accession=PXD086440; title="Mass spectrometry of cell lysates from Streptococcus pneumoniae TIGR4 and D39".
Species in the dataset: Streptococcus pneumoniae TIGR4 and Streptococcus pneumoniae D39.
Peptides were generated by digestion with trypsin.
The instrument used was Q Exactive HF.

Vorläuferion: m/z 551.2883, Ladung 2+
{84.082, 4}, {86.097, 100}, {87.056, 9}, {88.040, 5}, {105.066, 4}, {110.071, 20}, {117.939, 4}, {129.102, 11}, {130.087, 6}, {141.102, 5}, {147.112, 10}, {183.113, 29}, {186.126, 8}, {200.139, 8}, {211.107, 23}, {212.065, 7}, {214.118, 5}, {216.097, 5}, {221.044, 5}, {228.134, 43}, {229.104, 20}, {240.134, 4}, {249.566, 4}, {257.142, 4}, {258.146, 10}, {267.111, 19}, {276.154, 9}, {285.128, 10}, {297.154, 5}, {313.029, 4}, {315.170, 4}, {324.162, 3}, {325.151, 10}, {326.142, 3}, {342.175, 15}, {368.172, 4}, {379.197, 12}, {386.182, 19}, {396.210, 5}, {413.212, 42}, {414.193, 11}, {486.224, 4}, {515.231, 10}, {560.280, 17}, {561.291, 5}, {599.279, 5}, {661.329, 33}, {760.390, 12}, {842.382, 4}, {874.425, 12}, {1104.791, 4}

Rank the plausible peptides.
LNNVTFHEK - secure

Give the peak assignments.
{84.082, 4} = imm. K-17, {86.097, 100} = imm. L/I, {87.056, 9} = imm. N, {88.040, 5} = unknown, {105.066, 4} = unknown, {110.071, 20} = imm. H, {117.939, 4} = unknown, {129.102, 11} = y1-18, {130.087, 6} = y1-17, {141.102, 5} = unknown, {147.112, 10} = y1, {183.113, 29} = unknown, {186.126, 8} = unknown, {200.139, 8} = a2, {211.107, 23} = b2-17, {212.065, 7} = unknown, {214.118, 5} = int(NV), {216.097, 5} = unknown, {221.044, 5} = unknown, {228.134, 43} = b2, {229.104, 20} = unknown, {240.134, 4} = unknown, {249.566, 4} = unknown, {257.142, 4} = unknown, {258.146, 10} = y2-18, {267.111, 19} = unknown, {276.154, 9} = y2, {285.128, 10} = unknown, {297.154, 5} = unknown, {313.029, 4} = unknown, {315.170, 4} = unknown, {324.162, 3} = b3-18, {325.151, 10} = b3-17, {326.142, 3} = unknown, {342.175, 15} = b3, {368.172, 4} = int(TFH-18), {379.197, 12} = unknown, {386.182, 19} = int(TFH), {396.210, 5} = unknown, {413.212, 42} = y3, {414.193, 11} = unknown, {486.224, 4} = unknown, {515.231, 10} = unknown, {560.280, 17} = y4, {561.291, 5} = unknown, {599.279, 5} = unknown, {661.329, 33} = y5, {760.390, 12} = y6, {842.382, 4} = unknown, {874.425, 12} = unknown, {1104.791, 4} = unknown